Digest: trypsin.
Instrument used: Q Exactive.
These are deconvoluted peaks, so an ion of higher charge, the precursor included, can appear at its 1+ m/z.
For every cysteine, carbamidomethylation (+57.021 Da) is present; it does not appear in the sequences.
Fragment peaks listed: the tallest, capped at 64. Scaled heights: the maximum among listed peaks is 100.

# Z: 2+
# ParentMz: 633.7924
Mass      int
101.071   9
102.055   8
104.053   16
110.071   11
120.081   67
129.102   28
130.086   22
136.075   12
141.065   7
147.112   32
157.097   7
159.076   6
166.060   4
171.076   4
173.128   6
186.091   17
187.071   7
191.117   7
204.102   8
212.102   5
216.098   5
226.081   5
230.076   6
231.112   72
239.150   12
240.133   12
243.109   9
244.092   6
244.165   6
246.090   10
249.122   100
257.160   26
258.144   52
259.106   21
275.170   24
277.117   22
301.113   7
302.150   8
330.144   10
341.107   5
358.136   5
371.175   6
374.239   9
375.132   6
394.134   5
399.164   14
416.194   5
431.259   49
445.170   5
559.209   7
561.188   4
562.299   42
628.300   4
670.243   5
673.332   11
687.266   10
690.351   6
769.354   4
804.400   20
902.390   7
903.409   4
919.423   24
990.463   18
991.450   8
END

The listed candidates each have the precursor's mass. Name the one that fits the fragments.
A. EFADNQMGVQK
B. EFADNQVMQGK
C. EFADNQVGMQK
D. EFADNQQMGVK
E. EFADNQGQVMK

A; EFADNQMGVQK.

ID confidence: 99%
Peak annotations: immonium Q (101.071) | a1+ (102.055) | immonium M (104.053) | immonium F (120.081) | y1-H2O+ (129.102) | y1-NH3+ (130.086) | y1+ (147.112) | int GV (157.097) | int AD-CO (159.076) | int AD (187.071) | int DN (230.076) | int NQ (243.109) | a2+ (249.122) | y2-H2O+ (257.160) | y2-NH3+ (258.144) | b2-H2O+ (259.106) | y2+ (275.170) | b2+ (277.117) | int ADN (301.113) | b3-H2O+ (330.144) | int DNQ (358.136) | y3+ (374.239) | int QMGV (416.194) | y4+ (431.259) | b4-H2O+ (445.170) | b5-H2O+ (559.209) | y5+ (562.299) | y6-NH3+ (673.332) | b6-H2O+ (687.266) | y6+ (690.351) | y7+ (804.400) | y8+ (919.423) | y9+ (990.463)